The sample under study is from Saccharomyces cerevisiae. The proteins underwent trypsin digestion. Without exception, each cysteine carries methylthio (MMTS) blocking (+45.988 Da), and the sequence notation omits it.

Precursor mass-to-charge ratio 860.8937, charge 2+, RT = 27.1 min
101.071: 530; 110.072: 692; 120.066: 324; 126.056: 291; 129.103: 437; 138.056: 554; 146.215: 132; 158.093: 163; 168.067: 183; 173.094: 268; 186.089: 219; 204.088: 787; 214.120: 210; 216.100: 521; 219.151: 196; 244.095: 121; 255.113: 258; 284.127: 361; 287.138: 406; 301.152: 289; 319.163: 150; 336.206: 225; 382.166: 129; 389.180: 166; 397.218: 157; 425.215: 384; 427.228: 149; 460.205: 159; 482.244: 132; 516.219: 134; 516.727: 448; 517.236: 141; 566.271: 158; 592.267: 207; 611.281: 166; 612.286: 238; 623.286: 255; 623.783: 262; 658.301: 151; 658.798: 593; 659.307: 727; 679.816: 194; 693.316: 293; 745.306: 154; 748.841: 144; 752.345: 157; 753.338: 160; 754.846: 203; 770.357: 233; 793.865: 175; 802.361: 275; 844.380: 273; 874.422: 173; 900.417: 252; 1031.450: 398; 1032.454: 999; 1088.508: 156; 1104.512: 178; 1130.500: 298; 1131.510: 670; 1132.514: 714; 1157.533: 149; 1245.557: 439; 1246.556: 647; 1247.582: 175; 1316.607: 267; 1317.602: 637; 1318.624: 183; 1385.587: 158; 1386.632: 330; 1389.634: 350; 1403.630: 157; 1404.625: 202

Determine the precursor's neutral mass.
Neutral mass: 1719.773 Da; formula: (m/z − 1.00728) × 2.

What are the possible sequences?
STVHGEGTFDVNASQAT (prob. 0.99)

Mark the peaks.
101.071: imm(Q) | 110.072: imm(H) | 120.066: y1 | 173.094: y2-H2O | 301.152: y3-H2O | 319.163: y3 | 397.218: a4 | 425.215: b4 | 460.205: y5-NH3 | 482.244: b5 | 516.219: b10 2+ | 611.281: b6 | 658.301: b13 2+ | 1031.450: b10 | 1130.500: b11 | 1385.587: b14-NH3

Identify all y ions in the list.
y1 and y3.

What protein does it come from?
Probable oxidoreductase AIM17 (AIM17, P23180), residues 216 to 232.

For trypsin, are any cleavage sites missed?
Count: 0.

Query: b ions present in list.
b4, b5, b6, b10, b11 and b13.